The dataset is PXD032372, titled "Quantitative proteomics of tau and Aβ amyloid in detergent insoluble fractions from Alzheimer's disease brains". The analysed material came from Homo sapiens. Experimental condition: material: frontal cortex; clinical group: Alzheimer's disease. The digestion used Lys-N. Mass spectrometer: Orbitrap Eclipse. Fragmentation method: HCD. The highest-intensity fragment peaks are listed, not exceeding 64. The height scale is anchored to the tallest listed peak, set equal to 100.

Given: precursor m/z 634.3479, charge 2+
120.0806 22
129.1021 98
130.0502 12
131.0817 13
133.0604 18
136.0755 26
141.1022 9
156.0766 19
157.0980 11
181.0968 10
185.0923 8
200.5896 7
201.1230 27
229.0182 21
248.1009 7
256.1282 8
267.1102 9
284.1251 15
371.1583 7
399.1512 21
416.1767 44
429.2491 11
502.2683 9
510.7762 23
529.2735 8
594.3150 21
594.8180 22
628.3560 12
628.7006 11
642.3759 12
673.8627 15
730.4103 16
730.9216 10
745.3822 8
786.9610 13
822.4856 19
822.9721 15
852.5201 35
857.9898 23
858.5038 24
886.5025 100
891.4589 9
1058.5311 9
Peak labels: 133.06 y1+ +N | 416.18 y4+ +PGE | 642.38 b6+ | 852.52 b8+ +PL | 399.15 y4-NH3+
Candidates:
1) KITGIEPLPGEN: strong, 90%
Modifications: none
Intensity explained: 15%
Backbone bonds with an ion: 3 of 11
Organism: Homo sapiens
Precursor neutral mass: 1266.681 Da